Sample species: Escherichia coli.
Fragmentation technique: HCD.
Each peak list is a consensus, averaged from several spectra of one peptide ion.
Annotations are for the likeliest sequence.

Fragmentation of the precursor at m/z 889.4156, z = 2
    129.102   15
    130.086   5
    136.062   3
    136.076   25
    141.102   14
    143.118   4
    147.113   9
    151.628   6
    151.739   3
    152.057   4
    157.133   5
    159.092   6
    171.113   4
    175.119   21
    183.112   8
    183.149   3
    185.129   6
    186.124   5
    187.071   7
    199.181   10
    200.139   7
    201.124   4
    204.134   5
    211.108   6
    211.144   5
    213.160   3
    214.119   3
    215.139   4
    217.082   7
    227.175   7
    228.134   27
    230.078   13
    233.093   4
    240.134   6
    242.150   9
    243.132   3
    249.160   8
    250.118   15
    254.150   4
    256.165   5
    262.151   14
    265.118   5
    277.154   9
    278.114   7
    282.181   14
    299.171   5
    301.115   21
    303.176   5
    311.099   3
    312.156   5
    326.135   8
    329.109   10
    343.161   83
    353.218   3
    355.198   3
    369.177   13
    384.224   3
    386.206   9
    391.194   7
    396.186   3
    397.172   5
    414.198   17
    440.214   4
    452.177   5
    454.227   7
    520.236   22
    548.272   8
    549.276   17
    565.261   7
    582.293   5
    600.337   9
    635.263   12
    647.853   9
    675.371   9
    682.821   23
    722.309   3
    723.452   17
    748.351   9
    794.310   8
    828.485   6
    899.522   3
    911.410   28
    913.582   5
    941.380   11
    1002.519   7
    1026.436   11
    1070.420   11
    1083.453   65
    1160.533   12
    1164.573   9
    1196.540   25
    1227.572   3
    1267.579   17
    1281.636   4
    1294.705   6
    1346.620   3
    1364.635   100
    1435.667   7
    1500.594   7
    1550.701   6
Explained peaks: y1 +R 175.119, y2 +S 262.151, y3 +E 391.194, y4 +E 520.236, y5 +D 635.263, y6 +L 748.351, y7 +Y 911.410, y8 +D 1026.436, y9 +G 1083.453, y10 +L 1196.540, y11 +A 1267.579, y12 +P 1364.635, y12^2+ 682.821, y13 +A 1435.667, y14 +D 1550.701, b2 +LN 228.134, b3 +D 343.161, b4 +A 414.198, b6 +PA 582.293, y12-H2O 1346.620, b2-NH3 211.108, b3-NH3 326.135, b4-H2O 396.186, b4-NH3 397.172, b6-NH3 565.261, a2 200.139, a4 386.206, internal LG-CO 143.118, internal AL-CO 157.133, internal LG 171.113, internal AL 185.129, internal DA 187.071, internal ES 217.082, internal ND 230.078, internal APA 240.134, internal ALG 242.150, internal YL-CO 249.160, internal YL 277.154, internal PAL 282.181, internal NDA 301.115, internal APAL 353.218, internal PALGD 454.227, immonium Y 136.076
Call: LNDAPALGDYLDEESR, 0.99
Mods: none | Formula: C75H116N20O30 | Monoisotopic mass: 1776.8166 Da | Matched intensity: 64% | Taxon: Escherichia coli